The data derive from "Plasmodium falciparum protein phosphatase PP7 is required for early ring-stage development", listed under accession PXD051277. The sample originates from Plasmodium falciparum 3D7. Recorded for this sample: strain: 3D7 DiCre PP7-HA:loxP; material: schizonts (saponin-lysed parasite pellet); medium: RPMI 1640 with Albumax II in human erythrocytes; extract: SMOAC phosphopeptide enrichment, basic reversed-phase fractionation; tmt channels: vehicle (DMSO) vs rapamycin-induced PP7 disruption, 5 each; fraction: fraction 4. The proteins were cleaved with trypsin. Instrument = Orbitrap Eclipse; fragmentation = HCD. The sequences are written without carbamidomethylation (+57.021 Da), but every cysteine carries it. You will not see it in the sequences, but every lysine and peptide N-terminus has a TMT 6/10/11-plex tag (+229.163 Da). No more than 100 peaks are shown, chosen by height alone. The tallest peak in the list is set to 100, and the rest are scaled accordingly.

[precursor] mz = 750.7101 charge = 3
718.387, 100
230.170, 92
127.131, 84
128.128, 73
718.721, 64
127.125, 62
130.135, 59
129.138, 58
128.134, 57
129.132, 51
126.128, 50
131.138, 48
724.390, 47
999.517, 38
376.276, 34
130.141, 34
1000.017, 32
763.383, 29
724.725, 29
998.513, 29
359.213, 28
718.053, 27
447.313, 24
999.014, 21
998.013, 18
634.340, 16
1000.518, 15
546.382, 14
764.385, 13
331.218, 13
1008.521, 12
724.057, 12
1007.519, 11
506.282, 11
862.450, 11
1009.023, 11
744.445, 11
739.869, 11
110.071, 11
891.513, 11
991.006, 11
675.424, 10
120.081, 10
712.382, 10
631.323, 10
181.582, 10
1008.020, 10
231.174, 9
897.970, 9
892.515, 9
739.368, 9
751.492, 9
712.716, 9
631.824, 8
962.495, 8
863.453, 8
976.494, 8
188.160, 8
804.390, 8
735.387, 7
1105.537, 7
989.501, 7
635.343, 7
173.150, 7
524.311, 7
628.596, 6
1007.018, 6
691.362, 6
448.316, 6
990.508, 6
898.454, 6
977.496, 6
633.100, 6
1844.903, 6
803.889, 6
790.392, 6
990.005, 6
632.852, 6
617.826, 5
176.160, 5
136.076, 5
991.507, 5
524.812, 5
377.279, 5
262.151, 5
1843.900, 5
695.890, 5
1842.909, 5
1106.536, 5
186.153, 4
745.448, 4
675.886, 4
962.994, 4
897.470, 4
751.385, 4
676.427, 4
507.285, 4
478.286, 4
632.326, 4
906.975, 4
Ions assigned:
ion	m/z
F immonium	120.081
reporter ion	126.128
reporter ion	127.125
reporter ion	127.131
reporter ion	128.128
reporter ion	128.134
reporter ion	129.132
reporter ion	129.138
reporter ion	130.135
reporter ion	130.141
reporter ion	131.138
whole tag	230.170
whole tag isotope	231.174
a1	331.218
b1	359.213
y1	376.276
y1 isotope	377.279
y2	447.313
y2 isotope	448.316
a2	478.286
b2	506.282
b2 isotope	507.285
y7-H3PO4 2+	524.311
y7-H3PO4 2+ isotope	524.812
y3	546.382
b8 2+	631.323
b8 2+ isotope	631.824
b8 2+ 2nd isotope	632.326
b3	634.340
b3 isotope	635.343
y4	675.424
y4 isotope	676.427
precursor-H3PO4 3+	718.053
a4	735.387
b10-H3PO4 2+	739.368
b10-H3PO4 2+ isotope	739.869
y5-H3PO4	744.445
y5-H3PO4 isotope	745.448
b4	763.383
b4 isotope	764.385
b11-H3PO4 2+	803.889
b11-H3PO4 2+ isotope	804.390
b5	862.450
b5 isotope	863.453
y6-H3PO4	891.513
y6-H3PO4 isotope	892.515
y13-H3PO4 2+	897.470
y13-H3PO4 2+ isotope	897.970
b6	976.494
b6 isotope	977.496
b7	1105.537
b7 isotope	1106.536
Putative peptide: EFQEVNERFS[Phospho]EVAK (prob. 99%)
Modified residues: phosphorylation on S10; Theoretical neutral mass: 2249.1135 Da; Mass error: -2.2 ppm; Backbone bonds with an ion: 12 of 13; Measured neutral mass: 2249.108 Da; Residues the ladder does not order: F9-S10